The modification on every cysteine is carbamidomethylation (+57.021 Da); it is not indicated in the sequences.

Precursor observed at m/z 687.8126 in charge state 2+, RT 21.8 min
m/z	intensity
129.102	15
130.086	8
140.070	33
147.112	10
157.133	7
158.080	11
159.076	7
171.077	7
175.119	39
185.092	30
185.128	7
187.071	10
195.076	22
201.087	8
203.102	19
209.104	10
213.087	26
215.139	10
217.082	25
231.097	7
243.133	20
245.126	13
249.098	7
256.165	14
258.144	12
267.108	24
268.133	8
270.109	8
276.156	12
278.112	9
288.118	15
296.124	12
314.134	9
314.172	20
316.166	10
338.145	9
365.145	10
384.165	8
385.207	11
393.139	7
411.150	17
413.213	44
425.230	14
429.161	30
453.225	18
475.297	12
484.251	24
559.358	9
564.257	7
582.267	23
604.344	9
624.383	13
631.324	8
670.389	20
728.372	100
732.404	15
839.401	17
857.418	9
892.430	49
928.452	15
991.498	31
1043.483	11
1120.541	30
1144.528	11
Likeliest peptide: ETTDAEPFAHEK
Posterior probability: 99%
Chemical formula: C59H87N15O23 | Mass error: +0.5 ppm | Share of listed intensity explained: 44% | Species: Proteus mirabilis | Observed mass: 1373.611 Da
Assignments:
y1-H2O 129.102
y1-NH3 130.086
y1 147.112
a2 203.102
b2-H2O 213.087
b2 231.097
y2-H2O 258.144
TDA-H2O internal 270.109
y2 276.156
TDA internal 288.118
b3-H2O 314.134
PFA internal 316.166
AHE internal 338.145
y3 413.213
b4-H2O 429.161
PFAH internal 453.225
y4 484.251
y10-NH3²⁺ 564.257
PFAHE internal 582.267
y5 631.324
y6 728.372
y7-H2O 839.401
y7 857.418
y8 928.452
y9 1043.483
y10 1144.528
Likely co-fragmented peptide: AAIEVCQEATKR, 2+, precursor 688.35. Ions: y1 175.119, b3 256.165, b4 385.207, y4 475.297, y5 604.344, y6 732.404, y7 892.430, y8 991.498, y9 1120.541

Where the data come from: Species listed for the study: Candida albicans and Proteus mirabilis HI4320. Conditions of this sample: strain: HI4320; medium: KBM cell culture medium; treatment: none (unconditioned medium); time: 5 h. Proteins were cut into peptides with trypsin. The instrument was Q Exactive HF.